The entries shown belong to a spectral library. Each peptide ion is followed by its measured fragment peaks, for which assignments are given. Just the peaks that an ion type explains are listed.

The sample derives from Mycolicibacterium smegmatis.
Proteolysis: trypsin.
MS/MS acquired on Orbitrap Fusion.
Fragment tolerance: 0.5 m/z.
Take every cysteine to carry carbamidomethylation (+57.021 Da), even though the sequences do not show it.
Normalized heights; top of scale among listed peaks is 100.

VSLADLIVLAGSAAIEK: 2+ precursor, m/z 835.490
129.13 (26) = y1-H2O
147.16 (23) = y1
159.12 (29) = a2
169.10 (25) = b2-H2O
187.14 (33) = b2
272.16 (37) = a3
276.21 (28) = y2
282.16 (57) = b3-H2O
300.17 (79) = b3
371.31 (26) = b4
389.24 (44) = y3
460.28 (32) = y4
468.22 (38) = b5-H2O
581.35 (29) = b6-H2O
599.39 (36) = b6
675.38 (77) = y7
676.22 (23) = y7 isotope
694.38 (23) = b7-H2O
746.39 (92) = y8
859.52 (77) = y9
860.66 (32) = y9 isotope
958.57 (100) = y10
959.60 (32) = y10 isotope
1052.73 (19) = b11
1071.62 (64) = y11
1072.55 (19) = y11 isotope
1184.71 (28) = y12
1299.76 (21) = y13
Conf.: secure